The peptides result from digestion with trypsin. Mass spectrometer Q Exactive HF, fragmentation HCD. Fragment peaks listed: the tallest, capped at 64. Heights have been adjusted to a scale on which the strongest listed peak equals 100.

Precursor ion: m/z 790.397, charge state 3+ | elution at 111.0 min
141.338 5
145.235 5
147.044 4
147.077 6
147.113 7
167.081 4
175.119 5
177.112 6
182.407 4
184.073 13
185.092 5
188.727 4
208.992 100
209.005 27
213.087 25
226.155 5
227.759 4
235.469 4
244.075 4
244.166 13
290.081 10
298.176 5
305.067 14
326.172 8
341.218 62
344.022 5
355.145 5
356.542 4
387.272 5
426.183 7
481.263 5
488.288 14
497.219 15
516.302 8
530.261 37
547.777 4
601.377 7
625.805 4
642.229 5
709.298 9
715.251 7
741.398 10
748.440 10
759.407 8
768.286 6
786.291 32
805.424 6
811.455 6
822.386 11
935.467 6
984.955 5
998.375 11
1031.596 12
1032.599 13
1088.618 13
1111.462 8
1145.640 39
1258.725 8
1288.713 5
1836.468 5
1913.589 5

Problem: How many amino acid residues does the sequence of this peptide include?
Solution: Residues: 22.

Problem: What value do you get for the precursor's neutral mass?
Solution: 2368.169 Da, where the mass equals 3 times (m/z − 1.00728).

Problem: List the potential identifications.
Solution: EC[Carbamidomethyl]PPC[Carbamidomethyl]AAPDLLGGPSVFIFPPK
Match confidence: confident, 99%
Other contenders: -

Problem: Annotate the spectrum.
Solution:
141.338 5 none
145.235 5 none
147.044 4 none
147.077 6 none
147.113 7 y1
167.081 4 none
175.119 5 none
177.112 6 none
182.407 4 none
184.073 13 none
185.092 5 none
188.727 4 none
208.992 100 none
209.005 27 none
213.087 25 none
226.155 5 y2-H2O
227.759 4 none
235.469 4 none
244.075 4 none
244.166 13 y2
290.081 10 b2
298.176 5 none
305.067 14 none
326.172 8 int PDL
341.218 62 y3
344.022 5 none
355.145 5 int C[Carbamidomethyl]PP
356.542 4 none
387.272 5 none
426.183 7 int PPC[Carbamidomethyl]A
481.263 5 none
488.288 14 y4
497.219 15 int PPC[Carbamidomethyl]AA
516.302 8 y9^2+
530.261 37 none
547.777 4 none
601.377 7 y5
625.805 4 none
642.229 5 none
709.298 9 none
715.251 7 b6
741.398 10 none
748.440 10 y6
759.407 8 none
768.286 6 b7-H2O
786.291 32 b7
805.424 6 none
811.455 6 none
822.386 11 none
935.467 6 none
984.955 5 none
998.375 11 b9
1031.596 12 y9
1032.599 13 y9 M+1
1088.618 13 y10
1111.462 8 b10
1145.640 39 y11
1258.725 8 y12
1288.713 5 none
1836.468 5 none
1913.589 5 none

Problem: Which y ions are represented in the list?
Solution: y1, y2, y3, y4, y5, y6, y9, y10, y11 and y12.

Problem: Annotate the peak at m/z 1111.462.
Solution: The peak at m/z 1111.462 belongs to b10, i.e. the first 10 residues (ECPPCAAPDL), charge 1+.

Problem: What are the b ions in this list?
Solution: b2, b6, b7, b9 and b10.